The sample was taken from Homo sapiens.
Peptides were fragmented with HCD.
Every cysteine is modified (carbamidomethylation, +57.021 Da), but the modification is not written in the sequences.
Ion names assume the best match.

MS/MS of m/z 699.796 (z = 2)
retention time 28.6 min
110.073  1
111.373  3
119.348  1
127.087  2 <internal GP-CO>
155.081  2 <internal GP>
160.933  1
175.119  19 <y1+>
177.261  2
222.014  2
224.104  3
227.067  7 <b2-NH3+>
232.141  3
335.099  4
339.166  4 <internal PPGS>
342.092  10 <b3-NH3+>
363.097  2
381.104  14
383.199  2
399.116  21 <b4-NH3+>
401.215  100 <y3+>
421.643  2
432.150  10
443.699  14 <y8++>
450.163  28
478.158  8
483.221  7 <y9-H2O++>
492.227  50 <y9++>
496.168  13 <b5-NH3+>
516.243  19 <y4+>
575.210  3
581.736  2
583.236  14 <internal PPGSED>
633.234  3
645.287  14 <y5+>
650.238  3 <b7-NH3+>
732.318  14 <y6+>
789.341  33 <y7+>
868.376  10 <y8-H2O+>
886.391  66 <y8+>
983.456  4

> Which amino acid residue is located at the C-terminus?
Arginine, symbol R.

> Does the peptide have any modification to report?
Nope.

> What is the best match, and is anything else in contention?
QDDGPPGSEDPER (0.99)